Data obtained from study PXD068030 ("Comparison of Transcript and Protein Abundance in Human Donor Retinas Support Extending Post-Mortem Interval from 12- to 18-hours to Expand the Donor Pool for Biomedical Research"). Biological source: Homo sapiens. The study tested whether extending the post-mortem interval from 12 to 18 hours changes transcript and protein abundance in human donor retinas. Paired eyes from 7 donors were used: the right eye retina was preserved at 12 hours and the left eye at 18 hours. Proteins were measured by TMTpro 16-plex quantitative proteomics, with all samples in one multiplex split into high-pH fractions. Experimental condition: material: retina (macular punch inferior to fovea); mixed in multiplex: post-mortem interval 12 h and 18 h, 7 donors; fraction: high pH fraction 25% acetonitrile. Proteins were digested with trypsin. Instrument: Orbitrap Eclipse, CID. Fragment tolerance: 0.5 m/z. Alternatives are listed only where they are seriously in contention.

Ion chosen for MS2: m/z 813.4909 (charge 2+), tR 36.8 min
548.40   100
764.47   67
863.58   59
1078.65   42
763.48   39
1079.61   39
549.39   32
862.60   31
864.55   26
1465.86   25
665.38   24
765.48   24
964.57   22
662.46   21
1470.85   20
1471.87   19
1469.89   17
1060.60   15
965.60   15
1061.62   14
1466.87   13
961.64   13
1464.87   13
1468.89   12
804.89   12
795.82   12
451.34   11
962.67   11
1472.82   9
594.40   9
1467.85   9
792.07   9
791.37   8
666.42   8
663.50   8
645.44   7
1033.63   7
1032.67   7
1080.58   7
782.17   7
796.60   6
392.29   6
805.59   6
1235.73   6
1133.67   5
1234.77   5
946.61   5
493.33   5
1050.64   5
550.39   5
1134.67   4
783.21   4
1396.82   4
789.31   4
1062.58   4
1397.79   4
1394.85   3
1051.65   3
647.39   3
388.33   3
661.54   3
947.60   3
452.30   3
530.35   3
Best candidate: (tmtpro)-STTAVVTNPK(tmtpro), probability 99%
Modified residues: a TMTpro tag on the N-terminus and a TMTpro tag on K10
Chemical formula: C59[13C]14H126N14[15N]4O22
Backbone bonds with an ion: 9 of 9
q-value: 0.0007
Source protein: Transthyretin (TTR, P02766)
Species: Homo sapiens
Precursor neutral mass: 1624.967 Da
Termini: one end was not made by the enzyme
Ions assigned: 451.34 y1 | 548.40 y2 | 662.46 y3 | 763.48 y4 | 862.60 y5 | 961.64 y6 | 1032.67 y7 | 1133.67 y8 | 1234.77 y9 | 392.29 b1 | 493.33 b2 | 594.40 b3 | 665.38 b4 | 764.47 b5 | 863.58 b6 | 964.57 b7 | 1078.65 b8 | 530.35 y2-H2O | 645.44 y3-NH3 | 647.39 b4-H2O | 946.61 b7-H2O | 1060.60 b8-H2O | 1050.64 a8 | 452.30 y1+i | 549.39 y2+i | 663.50 y3+i | 666.42 b4+i | 765.48 b5+i | 864.55 b6+i | 965.60 b7+i | 1134.67 y8+i